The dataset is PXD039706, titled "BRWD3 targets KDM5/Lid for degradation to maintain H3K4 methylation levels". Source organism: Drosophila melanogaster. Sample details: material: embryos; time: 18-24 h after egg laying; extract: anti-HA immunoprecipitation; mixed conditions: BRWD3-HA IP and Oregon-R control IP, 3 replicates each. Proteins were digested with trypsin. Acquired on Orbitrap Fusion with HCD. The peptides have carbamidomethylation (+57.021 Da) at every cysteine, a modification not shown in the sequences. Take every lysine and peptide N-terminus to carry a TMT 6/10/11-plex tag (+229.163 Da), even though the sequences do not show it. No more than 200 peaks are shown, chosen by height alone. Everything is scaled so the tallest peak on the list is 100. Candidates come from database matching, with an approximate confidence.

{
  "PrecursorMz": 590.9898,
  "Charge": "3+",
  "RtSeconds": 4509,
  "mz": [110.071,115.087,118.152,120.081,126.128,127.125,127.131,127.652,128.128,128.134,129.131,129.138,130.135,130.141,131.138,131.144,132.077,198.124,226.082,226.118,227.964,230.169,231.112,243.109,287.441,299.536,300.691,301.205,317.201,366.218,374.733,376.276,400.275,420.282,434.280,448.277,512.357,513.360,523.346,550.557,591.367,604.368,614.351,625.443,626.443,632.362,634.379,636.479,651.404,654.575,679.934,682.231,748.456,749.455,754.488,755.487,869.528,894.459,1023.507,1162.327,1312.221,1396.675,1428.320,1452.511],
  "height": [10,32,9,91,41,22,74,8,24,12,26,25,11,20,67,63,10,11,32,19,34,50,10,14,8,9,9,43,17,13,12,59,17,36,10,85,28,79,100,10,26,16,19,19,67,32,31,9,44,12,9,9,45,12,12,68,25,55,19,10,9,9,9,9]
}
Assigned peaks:
mz,ion
376.276,y1+ +K
523.346,y2+ +F
651.404,y3+ +Q
748.456,y4+ +P
374.733,y4++
301.205,b1+ +A
448.277,b2+ +F
632.362,b4+ +PS
894.459,b6+ +FD
1023.507,b7+ +E
634.379,y3-NH3+
366.218,y4-NH3++
614.351,b4-H2O+
420.282,a2+
604.368,a4+
198.124,internal-PQ-CO
226.118,internal-PQ
120.081,imm. F
230.169,intact tag
126.128,tag reporter
127.125,tag reporter
127.131,tag reporter
128.128,tag reporter
128.134,tag reporter
129.131,tag reporter
129.138,tag reporter
130.135,tag reporter
130.141,tag reporter
131.138,tag reporter
131.144,tag reporter
749.455,y4+ isotope
Match: AFPSFDEPQFK
ID confidence: almost certain
Modified residues: only the fixed ones; Intensity explained: 65%; From protein: Aminopeptidase (Dmel\CG31198, Q8IN25); Taxon: Drosophila melanogaster; Order taken from the database: P3-S4, F5-D6